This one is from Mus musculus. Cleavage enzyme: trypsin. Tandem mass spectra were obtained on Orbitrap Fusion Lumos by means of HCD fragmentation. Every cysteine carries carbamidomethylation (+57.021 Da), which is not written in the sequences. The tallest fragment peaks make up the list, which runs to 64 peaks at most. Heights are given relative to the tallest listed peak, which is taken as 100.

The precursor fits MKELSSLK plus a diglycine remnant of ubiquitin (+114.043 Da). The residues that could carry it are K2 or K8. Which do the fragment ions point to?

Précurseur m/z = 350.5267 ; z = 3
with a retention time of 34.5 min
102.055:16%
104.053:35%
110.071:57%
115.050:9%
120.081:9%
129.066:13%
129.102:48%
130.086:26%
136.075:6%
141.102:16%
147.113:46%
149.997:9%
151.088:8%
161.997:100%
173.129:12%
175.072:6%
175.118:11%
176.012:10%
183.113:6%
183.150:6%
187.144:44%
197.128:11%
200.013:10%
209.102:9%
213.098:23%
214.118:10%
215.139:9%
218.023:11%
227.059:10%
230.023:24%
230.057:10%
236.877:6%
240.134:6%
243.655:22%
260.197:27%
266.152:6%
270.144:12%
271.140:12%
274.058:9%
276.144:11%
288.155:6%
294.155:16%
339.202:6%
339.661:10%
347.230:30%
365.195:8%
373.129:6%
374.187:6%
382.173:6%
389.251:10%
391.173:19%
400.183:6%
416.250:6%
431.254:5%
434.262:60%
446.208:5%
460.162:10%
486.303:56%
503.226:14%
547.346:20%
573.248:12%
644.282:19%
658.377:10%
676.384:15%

Localization to K2 is in line with y1 at 147.113, y3 at 347.230 and y4 at 434.262; localization to K8 is not. Answer: K2 (MK[GG]ELSSLK).

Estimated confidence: 99%
Fragment matches: 434.262 (y4) | 129.102 (y1-H2O) | 147.113 (y1) | 104.053 (immonium M) | 347.230 (y3) | 260.197 (y2) | 130.086 (y1-NH3) | 547.346 (y5) | 102.055 (immonium E) | 676.384 (y6) | 503.226 (b3) | 270.144 (int(LSS-H2O)) | 658.377 (y6-H2O) | 374.187 (b2) | 416.250 (y4-H2O) | 288.155 (int(LSS))